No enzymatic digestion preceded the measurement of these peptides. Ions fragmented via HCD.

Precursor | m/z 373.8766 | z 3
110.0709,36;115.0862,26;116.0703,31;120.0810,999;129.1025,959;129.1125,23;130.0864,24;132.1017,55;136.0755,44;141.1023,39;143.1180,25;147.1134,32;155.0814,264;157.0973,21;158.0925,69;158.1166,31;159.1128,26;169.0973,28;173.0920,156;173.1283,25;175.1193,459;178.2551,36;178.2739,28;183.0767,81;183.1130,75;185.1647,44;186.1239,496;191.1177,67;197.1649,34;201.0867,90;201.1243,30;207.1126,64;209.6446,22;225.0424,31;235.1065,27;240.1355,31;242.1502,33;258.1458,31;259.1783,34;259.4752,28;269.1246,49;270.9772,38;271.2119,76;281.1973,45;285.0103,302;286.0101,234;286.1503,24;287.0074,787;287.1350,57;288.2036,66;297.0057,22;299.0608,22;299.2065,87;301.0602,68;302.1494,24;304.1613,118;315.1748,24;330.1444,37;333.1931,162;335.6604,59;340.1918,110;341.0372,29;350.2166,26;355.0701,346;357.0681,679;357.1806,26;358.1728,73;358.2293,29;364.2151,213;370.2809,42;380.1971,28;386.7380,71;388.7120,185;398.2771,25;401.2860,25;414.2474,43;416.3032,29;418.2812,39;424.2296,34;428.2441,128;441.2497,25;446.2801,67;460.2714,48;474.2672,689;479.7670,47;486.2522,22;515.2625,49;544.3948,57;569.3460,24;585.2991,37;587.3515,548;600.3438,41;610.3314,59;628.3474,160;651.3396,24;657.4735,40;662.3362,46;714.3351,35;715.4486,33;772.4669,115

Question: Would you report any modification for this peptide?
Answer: Nope.

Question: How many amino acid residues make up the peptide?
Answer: Its length is 10 residues.

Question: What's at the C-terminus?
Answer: Arginine (R)

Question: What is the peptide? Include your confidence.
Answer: EAFGKIVAER
Confidence in the match: almost certain
Runners-up: nothing close

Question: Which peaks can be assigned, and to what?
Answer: y1 175.1193 | y2 304.1613 | y4 474.2672 | y5 587.3515 | y6 715.4486 | y6++ 358.2293 | y7 772.4669 | y7++ 386.7380 | y8++ 460.2714 | b2 201.0867 | y1-NH3 158.0925 | y2-H2O 286.1503 | y2-NH3 287.1350 | y3-NH3 358.1728 | y5-H2O 569.3460 | b2-H2O 183.0767 | b3-H2O 330.1444 | b5-H2O 515.2625 | b6-H2O 628.3474 | b7-H2O++ 364.2151 | a2 173.0920 | internal-GKI 299.2065 | internal-FGK 333.1931 | internal-GKIV 398.2771 | immonium F 120.0810 | immonium R 129.1125

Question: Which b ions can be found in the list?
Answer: b2.